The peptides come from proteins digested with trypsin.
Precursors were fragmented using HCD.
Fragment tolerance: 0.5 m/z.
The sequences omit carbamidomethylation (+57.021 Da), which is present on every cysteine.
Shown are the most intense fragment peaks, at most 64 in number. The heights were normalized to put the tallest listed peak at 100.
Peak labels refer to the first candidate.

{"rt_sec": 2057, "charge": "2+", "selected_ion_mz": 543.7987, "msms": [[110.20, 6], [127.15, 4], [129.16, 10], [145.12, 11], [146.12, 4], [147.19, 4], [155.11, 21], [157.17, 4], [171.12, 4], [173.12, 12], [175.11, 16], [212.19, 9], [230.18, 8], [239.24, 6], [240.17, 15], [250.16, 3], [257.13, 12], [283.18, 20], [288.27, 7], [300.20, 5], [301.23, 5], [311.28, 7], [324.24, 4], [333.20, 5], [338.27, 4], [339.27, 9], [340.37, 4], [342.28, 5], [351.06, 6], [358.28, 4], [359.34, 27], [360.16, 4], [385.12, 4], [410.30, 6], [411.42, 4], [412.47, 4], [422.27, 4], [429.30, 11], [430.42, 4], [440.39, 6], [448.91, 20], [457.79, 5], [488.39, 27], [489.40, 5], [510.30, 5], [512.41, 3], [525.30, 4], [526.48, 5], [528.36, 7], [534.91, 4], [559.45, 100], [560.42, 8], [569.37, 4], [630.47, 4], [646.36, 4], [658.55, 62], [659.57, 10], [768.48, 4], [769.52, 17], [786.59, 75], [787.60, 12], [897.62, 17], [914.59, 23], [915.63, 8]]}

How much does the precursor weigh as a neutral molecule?
It is 1085.583 Da, since (m/z − 1.00728) × 2 gives that value.

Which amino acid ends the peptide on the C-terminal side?
Arginine, symbol R.

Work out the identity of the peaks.
559.45: y5
786.59: y7
658.55: y6
359.34: y3
488.39: y4
914.59: y8
155.11: b2-H2O
448.91: y8-H2O 2+
283.18: b3-H2O
769.52: y7-NH3
897.62: y8-NH3
175.11: y1
173.12: b2
787.60: y7 isotope
429.30: b4
145.12: a2
659.57: y6 isotope
560.42: y5 isotope
915.63: y8 isotope
528.36: b5
288.27: y2
489.40: y4 isotope
301.23: b3
510.30: b5-H2O
342.28: y3-NH3
430.42: b4 isotope
768.48: y7-H2O
360.16: y3 isotope
157.17: y1-H2O
534.91: p-H2O 2+

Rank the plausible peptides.
ATQQVAEALR (confident, 99%)